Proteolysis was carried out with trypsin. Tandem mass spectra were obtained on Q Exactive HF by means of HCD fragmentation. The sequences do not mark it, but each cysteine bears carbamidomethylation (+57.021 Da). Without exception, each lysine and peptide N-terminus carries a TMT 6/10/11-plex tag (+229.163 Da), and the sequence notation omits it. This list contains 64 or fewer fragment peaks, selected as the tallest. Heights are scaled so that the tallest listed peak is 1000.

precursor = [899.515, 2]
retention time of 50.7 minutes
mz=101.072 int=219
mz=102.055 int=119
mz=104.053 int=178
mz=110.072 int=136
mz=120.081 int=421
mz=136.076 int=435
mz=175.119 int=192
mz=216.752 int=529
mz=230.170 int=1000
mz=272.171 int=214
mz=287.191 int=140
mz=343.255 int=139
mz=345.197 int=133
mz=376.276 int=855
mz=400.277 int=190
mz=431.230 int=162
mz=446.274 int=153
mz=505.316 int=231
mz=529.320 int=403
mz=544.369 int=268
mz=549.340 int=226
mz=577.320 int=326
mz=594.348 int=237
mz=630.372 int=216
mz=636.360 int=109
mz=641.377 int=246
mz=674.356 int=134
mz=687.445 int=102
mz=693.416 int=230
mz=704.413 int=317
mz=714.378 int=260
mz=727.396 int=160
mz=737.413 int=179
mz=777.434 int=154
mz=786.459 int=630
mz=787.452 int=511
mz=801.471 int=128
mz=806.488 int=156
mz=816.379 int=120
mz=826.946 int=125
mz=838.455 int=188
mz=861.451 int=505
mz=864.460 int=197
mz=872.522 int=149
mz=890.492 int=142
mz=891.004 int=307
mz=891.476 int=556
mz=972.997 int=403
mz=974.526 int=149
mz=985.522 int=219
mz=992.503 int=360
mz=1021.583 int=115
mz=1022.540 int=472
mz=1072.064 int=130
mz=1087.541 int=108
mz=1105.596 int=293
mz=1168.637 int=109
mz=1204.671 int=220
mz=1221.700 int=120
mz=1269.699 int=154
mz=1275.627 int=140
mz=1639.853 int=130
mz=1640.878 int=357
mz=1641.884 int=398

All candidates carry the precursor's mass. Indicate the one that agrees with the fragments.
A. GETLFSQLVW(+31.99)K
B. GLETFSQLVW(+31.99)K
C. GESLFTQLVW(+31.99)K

Answer: B
Number of matched b and y ions: 13 for A, 15 for B and 8 for C.

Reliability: probable
Peaks accounted for: 230.170 = whole tag; 376.276 = y1; 120.081 = immonium F; 529.320 = b3; 577.320 = y2-NH3; 891.004 = precursor-NH3^2; 1105.596 = b8; 594.348 = y2; 693.416 = y3; 1204.671 = b9; 101.072 = immonium Q; 630.372 = b4; 864.460 = b6; 400.277 = b2; 431.230 = int LVW(+31.99); 806.488 = y4; 1269.699 = y8; 777.434 = b5; 974.526 = b7-H2O; 890.492 = precursor-H2O^2; 287.191 = b1; 102.055 = immonium E; 1021.583 = y6; 1168.637 = y7